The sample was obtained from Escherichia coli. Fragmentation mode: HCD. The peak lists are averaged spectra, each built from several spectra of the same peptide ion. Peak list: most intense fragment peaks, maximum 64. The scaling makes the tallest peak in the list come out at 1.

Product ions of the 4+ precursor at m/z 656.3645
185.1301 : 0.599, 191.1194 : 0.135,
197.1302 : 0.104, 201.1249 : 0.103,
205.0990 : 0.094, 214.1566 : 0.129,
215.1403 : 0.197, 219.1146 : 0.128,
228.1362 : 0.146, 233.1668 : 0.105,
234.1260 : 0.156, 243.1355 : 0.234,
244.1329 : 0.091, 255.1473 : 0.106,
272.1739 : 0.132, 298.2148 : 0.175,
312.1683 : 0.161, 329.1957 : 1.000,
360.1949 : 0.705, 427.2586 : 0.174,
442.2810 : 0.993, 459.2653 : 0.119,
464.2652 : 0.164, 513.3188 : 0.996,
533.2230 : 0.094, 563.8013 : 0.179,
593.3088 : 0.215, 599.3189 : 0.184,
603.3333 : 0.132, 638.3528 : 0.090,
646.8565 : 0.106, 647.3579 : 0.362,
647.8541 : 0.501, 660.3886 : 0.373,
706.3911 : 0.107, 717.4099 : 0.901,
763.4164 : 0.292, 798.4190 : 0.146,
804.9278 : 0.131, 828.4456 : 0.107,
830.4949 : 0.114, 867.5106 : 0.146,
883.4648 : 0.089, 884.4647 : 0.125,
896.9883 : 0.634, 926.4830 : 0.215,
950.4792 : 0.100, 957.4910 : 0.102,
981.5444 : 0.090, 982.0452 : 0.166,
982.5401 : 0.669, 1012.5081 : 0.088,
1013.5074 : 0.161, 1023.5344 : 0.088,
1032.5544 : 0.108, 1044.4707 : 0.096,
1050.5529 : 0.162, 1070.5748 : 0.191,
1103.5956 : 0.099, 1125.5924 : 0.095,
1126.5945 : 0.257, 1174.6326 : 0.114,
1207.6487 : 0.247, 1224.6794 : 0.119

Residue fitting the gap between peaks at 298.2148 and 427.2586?
Taking the difference yields 129.0438, in agreement with glutamate (E), residue mass 129.0426.

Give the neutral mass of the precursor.
Mass (neutral) 2621.429 Da, computed as (m/z − 1.00728) × 4.

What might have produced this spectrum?
ALLEVANRDPQKLAASDLGFALGPR
ID confidence: 0.99
Alternatives: n/a

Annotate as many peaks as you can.
* 329.1957 = y3
* 513.3188 = y5
* 442.2810 = y4
* 717.4099 = y7
* 982.5401 = b9
* 896.9883 = b17++
* 185.1301 = b2
* 660.3886 = y6
* 1207.6487 = b11
* 243.1355 = internal LE
* 215.1403 = internal LE-CO
* 298.2148 = b3
* 427.2586 = b4
* 982.0452 = b19++
* 312.1683 = y3-NH3
* 867.5106 = b8
* 191.1194 = internal FA-CO
* 272.1739 = y2
* 219.1146 = internal FA
* 1224.6794 = b24++
* 830.4949 = y8
* 1174.6326 = y12
* 1032.5544 = y10
* 255.1473 = y2-NH3
* 1103.5956 = y11
* 205.0990 = internal GF